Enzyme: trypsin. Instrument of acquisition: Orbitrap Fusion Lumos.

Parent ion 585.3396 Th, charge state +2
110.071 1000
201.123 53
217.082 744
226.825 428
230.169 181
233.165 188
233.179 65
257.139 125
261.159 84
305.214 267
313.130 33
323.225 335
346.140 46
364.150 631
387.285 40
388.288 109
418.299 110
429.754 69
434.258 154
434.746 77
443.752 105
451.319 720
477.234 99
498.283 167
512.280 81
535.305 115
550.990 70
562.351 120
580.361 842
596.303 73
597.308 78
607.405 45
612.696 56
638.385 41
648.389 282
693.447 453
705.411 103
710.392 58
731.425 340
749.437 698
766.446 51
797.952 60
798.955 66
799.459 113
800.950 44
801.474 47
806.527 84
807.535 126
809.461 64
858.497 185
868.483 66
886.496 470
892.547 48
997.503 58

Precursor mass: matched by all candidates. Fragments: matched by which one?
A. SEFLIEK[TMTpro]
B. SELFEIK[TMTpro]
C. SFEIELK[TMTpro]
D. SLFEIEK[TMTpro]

Select A (SEFLIEK[TMTpro]). Matching the b and y ions to the spectrum gives 7 for A, 4 for B, 5 for C and 5 for D.

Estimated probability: 98%
Ions assigned:
580.36,y(2)
217.08,b(2)
451.32,y(1)
364.15,b(3)
693.45,y(3)
305.21,tag ion
562.35,y(2)-H2O
477.23,b(4)
806.53,y(4)
346.14,b(3)-H2O